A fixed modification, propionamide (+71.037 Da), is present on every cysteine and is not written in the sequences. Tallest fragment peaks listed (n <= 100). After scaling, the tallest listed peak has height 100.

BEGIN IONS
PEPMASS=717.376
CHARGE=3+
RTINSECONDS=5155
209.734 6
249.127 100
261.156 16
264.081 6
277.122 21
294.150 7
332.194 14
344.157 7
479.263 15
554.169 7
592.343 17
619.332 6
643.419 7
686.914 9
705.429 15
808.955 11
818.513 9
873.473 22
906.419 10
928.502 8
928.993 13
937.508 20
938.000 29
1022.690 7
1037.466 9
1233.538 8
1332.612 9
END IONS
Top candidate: M(diox)LQEDELRDAVLLLFANK
Confidence in the match: 85%
Other contenders: none of these (confidence 15%)
PTMs: dioxidation on M1
Explained intensity: 75%
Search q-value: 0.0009
Protein: ADP-ribosylation factor 4 (ARF4, Q3SZF2)
Neutral mass: 2149.106 Da
Fragment matches:
261.156 y2
332.194 y3
479.263 y4
592.343 y5
705.429 y6
818.513 y7
686.914 y12^2+
808.955 y14^2+
873.473 y15^2+
937.508 y16^2+
277.122 b2
1233.538 b10
1332.612 b11
928.502 y16-H2O^2+
928.993 y16-NH3^2+
249.127 a2

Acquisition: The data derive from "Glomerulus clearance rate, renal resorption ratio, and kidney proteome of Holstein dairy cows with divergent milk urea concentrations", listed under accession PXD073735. The sample is from Bos taurus. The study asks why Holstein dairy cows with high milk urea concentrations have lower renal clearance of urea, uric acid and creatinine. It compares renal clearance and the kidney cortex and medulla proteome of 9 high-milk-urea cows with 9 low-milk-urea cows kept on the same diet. Recorded for this sample: strain: German Holstein; material: kidney cortex and medulla; medium: total mixed ration, 15% crude protein. Protein digestion was performed with trypsin. Acquired on Q Exactive HF.